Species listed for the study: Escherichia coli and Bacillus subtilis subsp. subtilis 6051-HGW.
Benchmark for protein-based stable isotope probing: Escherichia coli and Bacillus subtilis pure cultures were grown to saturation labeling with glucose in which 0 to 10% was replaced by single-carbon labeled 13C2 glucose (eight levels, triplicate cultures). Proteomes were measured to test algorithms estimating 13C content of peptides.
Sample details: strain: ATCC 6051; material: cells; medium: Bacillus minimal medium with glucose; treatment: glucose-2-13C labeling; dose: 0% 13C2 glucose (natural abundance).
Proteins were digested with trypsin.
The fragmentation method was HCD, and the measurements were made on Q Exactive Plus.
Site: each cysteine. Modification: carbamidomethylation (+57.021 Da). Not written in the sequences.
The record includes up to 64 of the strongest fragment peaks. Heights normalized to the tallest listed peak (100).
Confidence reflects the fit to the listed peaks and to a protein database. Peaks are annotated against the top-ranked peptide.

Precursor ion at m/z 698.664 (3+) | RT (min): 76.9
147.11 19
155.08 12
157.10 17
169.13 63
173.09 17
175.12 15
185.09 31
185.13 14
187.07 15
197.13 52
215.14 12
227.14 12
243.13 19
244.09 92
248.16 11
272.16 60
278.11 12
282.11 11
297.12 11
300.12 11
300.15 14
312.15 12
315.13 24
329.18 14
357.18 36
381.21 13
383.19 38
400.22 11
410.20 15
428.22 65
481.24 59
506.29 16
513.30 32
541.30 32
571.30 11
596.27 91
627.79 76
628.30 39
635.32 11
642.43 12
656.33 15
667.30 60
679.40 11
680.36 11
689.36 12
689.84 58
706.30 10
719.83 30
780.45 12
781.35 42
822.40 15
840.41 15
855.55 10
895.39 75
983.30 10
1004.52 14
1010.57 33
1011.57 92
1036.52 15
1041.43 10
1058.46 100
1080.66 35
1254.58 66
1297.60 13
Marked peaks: y1 (147.11) | y4 (481.24) | y5 (596.27) | y6 (667.30) | y7 (781.35) | y8 (895.39) | y9 (1058.46) | y11 (1254.58) | y11²⁺ (627.79) | y13²⁺ (719.83) | b3 (244.09) | b4 (357.18) | b5 (428.22) | b6 (541.30) | b7 (656.33) | b9 (840.41) | b11 (1036.52) | y9-NH3 (1041.43) | b5-H2O (410.20) | b9-H2O (822.40) | a4 (329.18) | a5 (400.22) | a6 (513.30) | PS-CO internal (157.10) | PV-CO internal (169.13) | PS internal (185.09) | LA internal (185.13) | GE internal (187.07) | PV internal (197.13) | EL-CO internal (215.14) | EL internal (243.13) | YN internal (278.11) | DPS-H2O internal (282.11) | DPS internal (300.12) | GEL internal (300.15) | PSPV internal (381.21)
Possible identities: {"GGELALDPSPVYNNAN[Deamidated]GNYK": "confident"}
Chemical formula: C91H136N24O33; Theoretical neutral mass: 2092.9702 Da; Intensity explained: 67%; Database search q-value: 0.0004; From protein: tRNA nuclease WapA (wapA, Q07833); Protein positions: 833-852; Protein's organism: Bacillus subtilis; Precursor neutral mass: 2092.970 Da; Residues the ladder does not order: G1-E3, P8-S9, P10-V11, G17-Y19